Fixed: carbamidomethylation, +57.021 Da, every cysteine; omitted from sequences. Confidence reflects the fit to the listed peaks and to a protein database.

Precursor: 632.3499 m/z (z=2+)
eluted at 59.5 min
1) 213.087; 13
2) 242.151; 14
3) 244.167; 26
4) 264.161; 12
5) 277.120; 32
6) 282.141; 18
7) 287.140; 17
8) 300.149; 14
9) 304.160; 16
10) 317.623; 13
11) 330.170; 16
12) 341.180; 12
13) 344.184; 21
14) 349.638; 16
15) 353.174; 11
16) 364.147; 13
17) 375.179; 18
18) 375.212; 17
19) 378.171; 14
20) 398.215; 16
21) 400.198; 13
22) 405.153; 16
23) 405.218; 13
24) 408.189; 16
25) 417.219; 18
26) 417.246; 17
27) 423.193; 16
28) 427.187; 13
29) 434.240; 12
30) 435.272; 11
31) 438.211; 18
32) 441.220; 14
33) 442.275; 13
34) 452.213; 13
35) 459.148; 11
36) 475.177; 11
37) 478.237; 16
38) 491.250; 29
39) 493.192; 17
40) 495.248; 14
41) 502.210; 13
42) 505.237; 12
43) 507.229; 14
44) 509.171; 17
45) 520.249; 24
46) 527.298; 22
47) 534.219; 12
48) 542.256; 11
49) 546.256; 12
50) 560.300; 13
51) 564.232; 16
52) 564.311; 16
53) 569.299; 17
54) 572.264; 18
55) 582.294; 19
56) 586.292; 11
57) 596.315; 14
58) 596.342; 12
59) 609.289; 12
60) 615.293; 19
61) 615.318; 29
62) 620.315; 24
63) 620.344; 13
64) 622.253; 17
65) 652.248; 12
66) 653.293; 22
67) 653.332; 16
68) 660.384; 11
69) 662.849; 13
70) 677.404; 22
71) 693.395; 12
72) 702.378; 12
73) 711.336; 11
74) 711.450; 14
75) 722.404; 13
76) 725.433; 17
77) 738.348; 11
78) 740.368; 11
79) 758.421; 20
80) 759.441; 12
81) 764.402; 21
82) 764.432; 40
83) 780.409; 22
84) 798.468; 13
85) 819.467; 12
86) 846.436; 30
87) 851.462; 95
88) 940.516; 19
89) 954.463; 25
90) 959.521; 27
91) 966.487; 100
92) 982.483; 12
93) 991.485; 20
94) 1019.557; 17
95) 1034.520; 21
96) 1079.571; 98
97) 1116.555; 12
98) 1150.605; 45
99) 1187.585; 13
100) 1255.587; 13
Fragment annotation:
435.27: y3
564.31: y4
677.40: y5
764.43: y6
851.46: y7
966.49: y8
1079.57: y9
1150.61: y10
660.38: y5-NH3
569.30: b6-H2O
Leading candidate: IALDSSLELFR (prob. 99%)
Chemical formula: C57H94N14O18
Calculated monoisotopic mass: 1262.6871 Da
Precursor mass error: -1.4 ppm
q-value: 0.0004
Neutral mass: 1262.685 Da
Order not fixed by the main ion series: L9-R11

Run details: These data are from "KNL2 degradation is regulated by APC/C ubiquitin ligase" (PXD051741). Sample origin: Arabidopsis thaliana. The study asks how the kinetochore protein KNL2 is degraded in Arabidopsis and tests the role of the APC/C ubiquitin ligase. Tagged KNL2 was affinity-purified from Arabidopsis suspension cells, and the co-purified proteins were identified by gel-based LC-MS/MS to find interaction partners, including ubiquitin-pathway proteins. Recorded for this sample: extract: IgG bead affinity purification, in-gel tryptic digest. The sample was digested using trypsin. Mass spectrometer: maXis.